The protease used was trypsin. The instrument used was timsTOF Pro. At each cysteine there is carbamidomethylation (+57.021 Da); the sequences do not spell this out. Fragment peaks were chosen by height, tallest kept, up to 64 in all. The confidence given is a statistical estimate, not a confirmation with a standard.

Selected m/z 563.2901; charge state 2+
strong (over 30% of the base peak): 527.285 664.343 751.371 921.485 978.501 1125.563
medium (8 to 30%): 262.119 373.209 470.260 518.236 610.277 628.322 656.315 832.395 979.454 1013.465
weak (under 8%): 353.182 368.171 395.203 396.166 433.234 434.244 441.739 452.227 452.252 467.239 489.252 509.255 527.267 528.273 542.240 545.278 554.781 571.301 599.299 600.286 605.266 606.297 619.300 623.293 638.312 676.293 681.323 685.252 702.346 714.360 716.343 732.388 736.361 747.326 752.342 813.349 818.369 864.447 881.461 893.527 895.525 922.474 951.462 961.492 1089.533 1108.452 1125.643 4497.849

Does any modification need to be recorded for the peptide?
None.

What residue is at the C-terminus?
That is lysine (K).

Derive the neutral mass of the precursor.
In daltons, 1124.566, from (m/z − 1.00728) × 2.

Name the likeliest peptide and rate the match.
* FGGLSHGPPEK	secure, 99%

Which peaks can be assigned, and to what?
{"373.209": "y3", "470.260": "y4", "527.285": "y5", "664.343": "y6", "751.371": "y7", "864.447": "y8", "921.485": "y9", "978.501": "y10", "262.119": "b3", "599.299": "b6", "656.315": "b7", "979.454": "b10", "452.252": "y4-H2O", "961.492": "y10-NH3", "638.312": "b7-H2O", "832.395": "b9-H2O", "571.301": "a6", "628.322": "a7", "554.781": "prec-NH3 2+", "1125.563": "prec", "395.203": "internal GLSH"}

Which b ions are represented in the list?
b3, b6, b7 and b10.

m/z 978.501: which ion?
What appears at m/z 978.501 is y10, namely the last 10 residues (GGLSHGPPEK), charge 1+.

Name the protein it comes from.
Very long-chain specific acyl-CoA dehydrogenase, mitochondrial (JYZ213_LOCUS12860, A0A814CK68, Adineta steineri), residues 297 to 307; the same sequence is also encoded elsewhere (other genes: 5).